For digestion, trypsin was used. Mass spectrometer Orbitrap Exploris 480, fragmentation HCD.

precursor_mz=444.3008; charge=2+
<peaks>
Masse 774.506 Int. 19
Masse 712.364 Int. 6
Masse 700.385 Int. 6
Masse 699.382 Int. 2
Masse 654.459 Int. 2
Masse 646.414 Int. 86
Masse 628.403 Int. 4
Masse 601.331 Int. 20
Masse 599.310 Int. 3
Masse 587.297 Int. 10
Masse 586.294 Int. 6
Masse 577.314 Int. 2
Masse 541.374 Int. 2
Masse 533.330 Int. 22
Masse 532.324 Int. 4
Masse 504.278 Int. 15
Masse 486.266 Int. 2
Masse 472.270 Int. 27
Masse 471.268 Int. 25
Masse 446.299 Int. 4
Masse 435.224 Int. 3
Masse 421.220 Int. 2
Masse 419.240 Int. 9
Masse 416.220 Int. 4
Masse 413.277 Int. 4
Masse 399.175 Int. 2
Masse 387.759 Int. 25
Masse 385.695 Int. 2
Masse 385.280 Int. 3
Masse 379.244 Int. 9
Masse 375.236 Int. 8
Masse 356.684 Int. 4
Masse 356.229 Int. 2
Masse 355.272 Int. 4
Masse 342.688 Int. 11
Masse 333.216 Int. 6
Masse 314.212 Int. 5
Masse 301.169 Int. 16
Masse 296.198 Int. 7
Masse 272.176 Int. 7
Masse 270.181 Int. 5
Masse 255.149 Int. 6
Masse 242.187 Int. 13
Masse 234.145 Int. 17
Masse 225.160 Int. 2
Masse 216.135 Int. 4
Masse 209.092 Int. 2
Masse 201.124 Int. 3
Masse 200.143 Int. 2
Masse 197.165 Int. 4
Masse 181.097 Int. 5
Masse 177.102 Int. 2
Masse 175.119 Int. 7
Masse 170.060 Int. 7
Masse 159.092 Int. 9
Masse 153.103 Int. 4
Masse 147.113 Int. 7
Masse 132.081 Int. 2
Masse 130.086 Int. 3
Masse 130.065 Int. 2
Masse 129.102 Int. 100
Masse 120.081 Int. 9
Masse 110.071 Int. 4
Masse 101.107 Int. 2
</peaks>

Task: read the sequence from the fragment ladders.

The precursor m/z of 444.3008 at charge 2+ translates to a neutral mass of 886.587 Da.

Series: y; read from: C-terminus; start: water plus a proton (19.018):
y1 147.113: +128.095 = K
y2 234.145: +87.032 = S
y3 333.216: +99.071 = V
y4 446.299: +113.083 = L/I
y5 533.330: +87.031 = S
y6 646.414: +113.084 = L/I
y7 774.506: +128.092 = K
The whole peptide (MH+) lies 113.09 above the last y ion, matching L/I

Reading from the N-terminal end, the b series starts at a proton (1.007):
b2 242.187: +241.180 = possibly K + L/I
b3 355.272: +113.085 = L/I
b(n) 654.459: +299.187 = an open gap
Whole peptide (MH+, less water) minus the last b ion: 215.12 = possibly K + S

LKLSLVSK, calculated mass 886.585 Da, is the peptide that was matched. Telling L from I takes more than these masses.

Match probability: 99%
Peak annotations: immonium K (101.107); y1-H2O (129.102); y1-NH3 (130.086); y1 (147.113); y2-H2O (216.135); b2-NH3 (225.160); y2 (234.145); b2 (242.187); y3 (333.216); b3 (355.272); y7-NH3²⁺ (379.244); y7²⁺ (387.759); int(LSLV) (413.277); y4 (446.299); y5 (533.330); y6-H2O (628.403); y6 (646.414); b6 (654.459); y7 (774.506)